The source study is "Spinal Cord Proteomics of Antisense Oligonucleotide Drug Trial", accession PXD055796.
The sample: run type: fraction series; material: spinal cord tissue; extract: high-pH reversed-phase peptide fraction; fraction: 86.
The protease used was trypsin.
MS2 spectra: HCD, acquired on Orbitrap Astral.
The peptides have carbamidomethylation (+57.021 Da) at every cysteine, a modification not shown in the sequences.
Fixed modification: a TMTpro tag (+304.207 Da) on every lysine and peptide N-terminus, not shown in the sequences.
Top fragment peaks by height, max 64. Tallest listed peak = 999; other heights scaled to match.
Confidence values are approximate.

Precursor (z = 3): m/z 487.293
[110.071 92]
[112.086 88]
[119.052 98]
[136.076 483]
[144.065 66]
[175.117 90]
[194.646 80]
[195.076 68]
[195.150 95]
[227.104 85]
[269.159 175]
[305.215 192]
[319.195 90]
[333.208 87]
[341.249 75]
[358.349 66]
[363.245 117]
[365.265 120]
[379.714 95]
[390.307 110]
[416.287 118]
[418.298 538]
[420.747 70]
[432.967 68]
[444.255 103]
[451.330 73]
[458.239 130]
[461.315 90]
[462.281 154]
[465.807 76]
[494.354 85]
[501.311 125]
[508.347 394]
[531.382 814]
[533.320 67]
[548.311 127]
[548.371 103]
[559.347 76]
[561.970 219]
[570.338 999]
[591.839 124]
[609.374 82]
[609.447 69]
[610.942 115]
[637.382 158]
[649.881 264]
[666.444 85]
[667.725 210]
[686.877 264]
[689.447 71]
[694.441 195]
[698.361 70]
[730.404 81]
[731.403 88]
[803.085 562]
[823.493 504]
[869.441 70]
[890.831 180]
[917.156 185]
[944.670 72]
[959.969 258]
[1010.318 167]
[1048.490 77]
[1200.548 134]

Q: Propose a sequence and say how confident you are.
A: LLYEEGK
Reliability: strong

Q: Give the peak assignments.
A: 637.38 [y3+]; 319.20 [y3++]; 418.30 [b1+]; 531.38 [b2+]; 694.44 [b3+]; 823.49 [b4+]; 666.44 [a3+]; 136.08 [immonium Y]; 305.22 [cleaved tag]

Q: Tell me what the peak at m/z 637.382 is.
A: m/z 637.382 corresponds to y3+, i.e. the last 3 residues (EGK), charge 1+.

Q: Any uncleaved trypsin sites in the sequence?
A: Zero missed sites.

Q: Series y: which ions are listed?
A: y3.

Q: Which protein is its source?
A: Voltage-dependent calcium channel subunit alpha-2/delta-3 (CACNA2D3, Q8IZS8), residues 541 to 547.